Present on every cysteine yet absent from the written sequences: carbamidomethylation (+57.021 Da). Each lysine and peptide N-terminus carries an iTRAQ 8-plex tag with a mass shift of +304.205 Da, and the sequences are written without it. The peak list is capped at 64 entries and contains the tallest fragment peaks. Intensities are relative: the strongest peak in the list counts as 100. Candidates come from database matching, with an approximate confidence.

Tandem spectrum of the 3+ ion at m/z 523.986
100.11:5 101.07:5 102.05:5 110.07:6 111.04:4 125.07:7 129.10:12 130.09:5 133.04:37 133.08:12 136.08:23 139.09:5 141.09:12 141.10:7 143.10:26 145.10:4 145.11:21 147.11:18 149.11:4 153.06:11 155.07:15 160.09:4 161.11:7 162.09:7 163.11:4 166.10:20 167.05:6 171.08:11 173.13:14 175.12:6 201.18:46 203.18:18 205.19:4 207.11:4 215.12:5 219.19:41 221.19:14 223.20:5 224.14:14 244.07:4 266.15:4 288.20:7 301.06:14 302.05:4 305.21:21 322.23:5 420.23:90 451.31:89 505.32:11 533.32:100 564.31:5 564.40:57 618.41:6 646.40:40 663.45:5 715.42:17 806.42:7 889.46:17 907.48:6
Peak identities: C(cam) immonium 133.04; whole tag 305.21; b1 420.23; y1 451.31; a2 505.32; b2 533.32; y2 564.40; a3 618.41; b3 646.40; b4 806.42; b5-18 889.46; b5 907.48
Ranked matches:
* DLLCTVLK (confidence 99%)
Calculated mass: 1568.9421 Da
Intensity explained: 49%
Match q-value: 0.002
Protein's organism: Drosophila melanogaster
Precursor neutral mass: 1568.936 Da
Stretches of unproven order: none

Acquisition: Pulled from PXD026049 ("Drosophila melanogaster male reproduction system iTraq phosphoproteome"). Taxon: Drosophila melanogaster. The sample: material: male reproductive system (testis, accessory gland, ejaculatory duct, ejaculatory bulb); extract: TiO2 phosphopeptide enrichment; mixed conditions: Wolbachia wMel-infected and uninfected males, 3 replicates each. Peptides were produced with trypsin as the protease. The spectra come from Q Exactive HF, and fragmentation was by HCD.